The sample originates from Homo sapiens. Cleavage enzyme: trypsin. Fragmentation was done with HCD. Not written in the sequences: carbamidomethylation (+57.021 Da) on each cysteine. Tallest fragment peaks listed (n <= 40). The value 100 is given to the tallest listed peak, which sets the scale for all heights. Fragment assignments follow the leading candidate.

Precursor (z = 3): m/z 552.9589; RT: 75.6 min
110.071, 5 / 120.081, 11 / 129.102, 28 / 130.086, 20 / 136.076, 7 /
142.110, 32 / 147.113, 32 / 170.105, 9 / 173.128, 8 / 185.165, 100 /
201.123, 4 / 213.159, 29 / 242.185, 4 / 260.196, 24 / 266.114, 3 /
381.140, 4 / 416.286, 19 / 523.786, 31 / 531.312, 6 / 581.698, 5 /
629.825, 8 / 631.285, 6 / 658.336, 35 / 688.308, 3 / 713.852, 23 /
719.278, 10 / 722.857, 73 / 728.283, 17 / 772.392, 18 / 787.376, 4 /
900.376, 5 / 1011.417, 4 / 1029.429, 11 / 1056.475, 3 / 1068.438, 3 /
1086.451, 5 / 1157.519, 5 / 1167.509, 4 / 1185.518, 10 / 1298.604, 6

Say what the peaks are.
129.102 → y_1-H2O
130.086 → y_1-NH3
147.113 → y_1
185.165 → a_2
213.159 → b_2
242.185 → y_2-H2O
260.196 → y_2
416.286 → y_4
523.786 → y_9++
531.312 → y_5
629.825 → y_11++
658.336 → y_12++
713.852 → y_13-H2O++
722.857 → y_13++
772.392 → y_14++
1298.604 → b_12

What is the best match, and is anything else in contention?
LVEGPDVREMN[+0.9840]GVLK
Confidence in the match: almost certain, 99%

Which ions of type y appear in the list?
y1, y2, y4, y5, y9, y11, y12, y13 and y14.

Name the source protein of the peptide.
Malonyl-CoA decarboxylase, mitochondrial (MLYCD, O95822), residues 169 to 183.